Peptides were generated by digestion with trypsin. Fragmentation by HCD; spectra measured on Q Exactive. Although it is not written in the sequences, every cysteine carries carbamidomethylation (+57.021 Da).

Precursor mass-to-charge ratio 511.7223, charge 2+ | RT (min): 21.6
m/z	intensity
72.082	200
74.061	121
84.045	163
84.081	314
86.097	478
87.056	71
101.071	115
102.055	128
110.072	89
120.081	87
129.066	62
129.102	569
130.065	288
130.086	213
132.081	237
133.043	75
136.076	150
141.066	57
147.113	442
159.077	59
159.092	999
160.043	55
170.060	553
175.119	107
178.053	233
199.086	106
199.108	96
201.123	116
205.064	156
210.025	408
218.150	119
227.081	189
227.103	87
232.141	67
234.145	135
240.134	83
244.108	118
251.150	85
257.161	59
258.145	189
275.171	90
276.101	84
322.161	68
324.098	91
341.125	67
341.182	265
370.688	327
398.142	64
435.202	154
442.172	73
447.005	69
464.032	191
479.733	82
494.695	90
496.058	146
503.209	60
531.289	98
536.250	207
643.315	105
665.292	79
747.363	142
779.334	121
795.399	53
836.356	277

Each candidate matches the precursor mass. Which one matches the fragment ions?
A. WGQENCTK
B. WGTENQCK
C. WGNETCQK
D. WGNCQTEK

C fits best. Matched b and y fragment ions: 4 for A, 5 for B, 8 for C and 5 for D.

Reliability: 0.99
Interpreted peaks: imm(T) at 74.061, imm(E-18) at 84.045, imm(K-17) at 84.081, imm(N) at 87.056, imm(Q) at 101.071, imm(E) at 102.055, y1-18 at 129.102, y1-17 at 130.086, imm(C(cam)) at 133.043, y1 at 147.113, imm(W) at 159.092, b2 at 244.108, y2-18 at 257.161, y2-17 at 258.145, y2 at 275.171, b3-17 at 341.125, y3 at 435.202, precursor-17(2+) at 503.209, y4 at 536.250, y5 at 665.292, y6 at 779.334, y7 at 836.356